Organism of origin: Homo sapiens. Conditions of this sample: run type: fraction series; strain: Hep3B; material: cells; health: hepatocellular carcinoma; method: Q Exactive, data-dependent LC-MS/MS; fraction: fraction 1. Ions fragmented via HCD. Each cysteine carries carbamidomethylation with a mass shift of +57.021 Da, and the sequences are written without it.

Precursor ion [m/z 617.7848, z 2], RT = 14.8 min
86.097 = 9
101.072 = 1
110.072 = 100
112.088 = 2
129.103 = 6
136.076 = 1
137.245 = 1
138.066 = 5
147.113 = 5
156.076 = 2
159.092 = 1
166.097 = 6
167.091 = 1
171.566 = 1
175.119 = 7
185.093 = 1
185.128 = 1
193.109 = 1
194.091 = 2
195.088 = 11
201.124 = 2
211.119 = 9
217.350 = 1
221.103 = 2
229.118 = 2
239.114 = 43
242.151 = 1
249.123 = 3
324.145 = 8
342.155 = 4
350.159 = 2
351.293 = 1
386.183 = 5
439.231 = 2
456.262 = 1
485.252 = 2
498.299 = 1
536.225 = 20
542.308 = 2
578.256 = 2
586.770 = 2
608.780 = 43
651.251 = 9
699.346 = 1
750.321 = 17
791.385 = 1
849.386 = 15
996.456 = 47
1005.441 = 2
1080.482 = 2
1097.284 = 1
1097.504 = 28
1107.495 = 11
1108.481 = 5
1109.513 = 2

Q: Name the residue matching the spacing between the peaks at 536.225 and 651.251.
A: The gap comes to 115.026. The residue that fits is aspartate (D), residue mass 115.027.

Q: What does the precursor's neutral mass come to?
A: Take the m/z, subtract 1.00728, multiply what remains by 2, and you get 1233.555 Da.

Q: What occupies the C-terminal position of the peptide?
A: Arginine [R].

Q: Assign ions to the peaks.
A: 175.12 is y1 +R, 536.23 is y4 +CSN, 651.25 is y5 +D, 750.32 is y6 +V, 849.39 is y7 +V, 996.46 is y8 +F, 1097.50 is y9 +T, 239.11 is b2 +HT, 386.18 is b3 +F, 485.25 is b4 +V, 699.35 is b6 +VD, 1080.48 is y9-NH3, 221.10 is b2-H2O, 211.12 is a2, 608.78 is precursor-H2O^2+, 249.12 is int(TF), 110.07 is H immonium, 112.09 is R-NH3 immonium

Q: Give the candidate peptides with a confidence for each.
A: HTFVVDCSNR
Conf.: 99%
Could also be: -

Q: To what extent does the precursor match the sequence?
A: Since the calculated m/z is 617.7853, the error works out to -0.8 ppm.

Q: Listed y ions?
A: y1, y4, y5, y6, y7, y8 and y9.

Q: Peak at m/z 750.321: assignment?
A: m/z 750.321, ion y6, the last 6 residues (VDCSNR), charge 1+.

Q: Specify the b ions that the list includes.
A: b2, b3, b4 and b6.